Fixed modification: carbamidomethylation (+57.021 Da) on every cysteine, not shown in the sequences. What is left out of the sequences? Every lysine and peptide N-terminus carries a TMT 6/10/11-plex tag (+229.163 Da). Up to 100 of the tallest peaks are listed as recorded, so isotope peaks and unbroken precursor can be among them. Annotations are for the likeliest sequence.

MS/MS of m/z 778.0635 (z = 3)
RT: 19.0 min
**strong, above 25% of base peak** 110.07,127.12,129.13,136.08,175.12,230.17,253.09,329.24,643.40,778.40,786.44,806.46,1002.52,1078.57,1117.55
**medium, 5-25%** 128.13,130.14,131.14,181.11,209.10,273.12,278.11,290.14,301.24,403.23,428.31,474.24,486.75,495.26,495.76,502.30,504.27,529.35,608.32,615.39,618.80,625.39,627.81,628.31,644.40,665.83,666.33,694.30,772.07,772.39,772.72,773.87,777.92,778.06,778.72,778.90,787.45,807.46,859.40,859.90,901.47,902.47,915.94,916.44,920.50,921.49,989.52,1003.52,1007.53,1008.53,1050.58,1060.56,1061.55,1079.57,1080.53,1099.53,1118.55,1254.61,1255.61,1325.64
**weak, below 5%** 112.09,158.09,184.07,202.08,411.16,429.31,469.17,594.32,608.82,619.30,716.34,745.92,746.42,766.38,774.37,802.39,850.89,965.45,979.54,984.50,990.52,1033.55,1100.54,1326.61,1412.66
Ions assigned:
mz,ion
110.07,Imm-H
175.12,y1
778.40,p+++ M+1
786.44,y7
643.40,b4
1117.55,y10
1002.52,y9
136.08,Imm-Y
129.13,reporter ion
806.46,b5
230.17,cleaved tag
329.24,b1
253.09,HD internal
1078.57,b8
127.12,reporter ion
128.13,reporter ion
627.81,y11++
778.06,p+++
1007.53,b7
428.31,b2
131.14,reporter ion
901.47,y8
130.14,reporter ion
1118.55,y10 M+1
1254.61,y11
665.83,b10++
529.35,b3
920.50,b6
1003.52,y9 M+1
859.40,b14++
787.45,y7 M+1
301.24,a1
644.40,b4 M+1
1079.57,b8 M+1
772.39,p-NH3+++
666.33,b10++ M+1
628.31,y11++ M+1
181.11,AH-CO internal
1255.61,y11 M+1
859.90,b14++ M+1
618.80,y11-H2O++
1060.56,b8-H2O
403.23,y3
502.30,y4
772.72,p-NH3+++ M+1
1061.55,b8-NH3
807.46,b5 M+1
773.87,b12++
1050.58,a8
273.12,y2-NH3
989.52,b7-H2O
608.32,b9++
902.47,y8 M+1
290.14,y2
209.10,AH internal
916.44,b15++ M+1
1099.53,y10-H2O
1325.64,y12
278.11,NY internal
915.94,b15++
625.39,b4-H2O
990.52,b7-H2O M+1
1100.54,y10-H2O M+1
802.39,b13++
979.54,a7
469.17,HDTN(deam) internal
1412.66,y13
158.09,y1-NH3
774.37,b12++ M+1
429.31,b2 M+1
850.89,b14-NH3++
184.07,NS-H2O internal
411.16,SAHD internal
112.09,Imm-R-NH3
984.50,y9-H2O
619.30,y11-NH3++
202.08,NS internal
Potential peptides:
1) VVTNYNSAHDTN(deam)GNLVIDR: almost certain
PTMs: deamidation on N12
Share of listed intensity explained: 90%
Observed mass: 2331.169 Da

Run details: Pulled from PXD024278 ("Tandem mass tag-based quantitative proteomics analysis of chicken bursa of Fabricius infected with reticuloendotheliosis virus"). This one is from Gallus gallus. Bursa ground in liquid nitrogen, TCA/acetone precipitation, SDS lysis, trypsin digestion, TMT labelling and pooling, high-pH reversed-phase fractionation into 6 fractions; nanoLC (EASY-nLC 1000) Q Exactive Plus DDA. The sample: strain: specific-pathogen-free chicken; material: bursa of Fabricius; fraction: 5. Proteolysis: trypsin. Fragmentation: HCD; instrument: Q Exactive Plus.